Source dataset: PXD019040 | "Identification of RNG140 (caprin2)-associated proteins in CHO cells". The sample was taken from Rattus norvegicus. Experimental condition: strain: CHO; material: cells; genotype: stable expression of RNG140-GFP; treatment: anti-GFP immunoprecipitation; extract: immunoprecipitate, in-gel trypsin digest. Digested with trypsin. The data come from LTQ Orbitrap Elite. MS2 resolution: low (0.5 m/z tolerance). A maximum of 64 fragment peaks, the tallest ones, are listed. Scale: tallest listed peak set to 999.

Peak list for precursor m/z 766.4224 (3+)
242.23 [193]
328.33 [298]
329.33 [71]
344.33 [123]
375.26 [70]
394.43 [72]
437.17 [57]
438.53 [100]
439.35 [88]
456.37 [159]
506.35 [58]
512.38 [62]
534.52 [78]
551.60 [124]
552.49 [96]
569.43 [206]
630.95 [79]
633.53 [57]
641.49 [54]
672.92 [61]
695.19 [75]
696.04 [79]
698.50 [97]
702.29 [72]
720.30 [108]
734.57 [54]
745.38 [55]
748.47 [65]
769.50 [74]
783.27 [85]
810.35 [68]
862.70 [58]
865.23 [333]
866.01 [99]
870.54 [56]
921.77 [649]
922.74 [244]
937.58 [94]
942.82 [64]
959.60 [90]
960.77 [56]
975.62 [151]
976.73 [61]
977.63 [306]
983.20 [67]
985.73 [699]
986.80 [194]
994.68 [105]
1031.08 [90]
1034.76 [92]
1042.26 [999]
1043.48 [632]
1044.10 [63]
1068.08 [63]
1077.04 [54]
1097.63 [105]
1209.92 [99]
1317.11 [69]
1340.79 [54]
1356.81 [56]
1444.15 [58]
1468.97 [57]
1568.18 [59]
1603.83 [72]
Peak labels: 375.26 is y3 +VQ[+0.9840]K; 512.38 is y4 +H; 641.49 is y5 +E; 769.50 is y6 +Q; 870.54 is y7 +T; 1097.63 is y9 +NL; 534.52 is y13 3+; 865.23 is y14 2+ +Q; 921.77 is y15 2+ +I; 985.73 is y16 2+ +Q; 1042.26 is y17 2+ +L; 695.19 is y17 3+; 328.33 is b3 +TIL; 456.37 is b4 +Q; 569.43 is b5 +I; 959.60 is b8 +QYV; 438.53 is b4-H2O; 551.60 is b5-H2O; 960.77 is b8 13C
Possible sequences:
- TILQIQYVLQNLTQEHVQ[+0.9840]K | strong
PTMs: deamidation on Q18 | Elemental formula: C103H169N27O32 | Calculated mass: 2296.2427 Da | Explained intensity: 48% | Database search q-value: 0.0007 | Protein match: Caprin family member 2 (Caprin2, A0ABK0M449) | Species: Rattus norvegicus | Neutral mass: 2296.245 Da | Order not fixed by the main ion series: T1-I2, Y7-V8, L9-Q10, N11-L12, V17-K19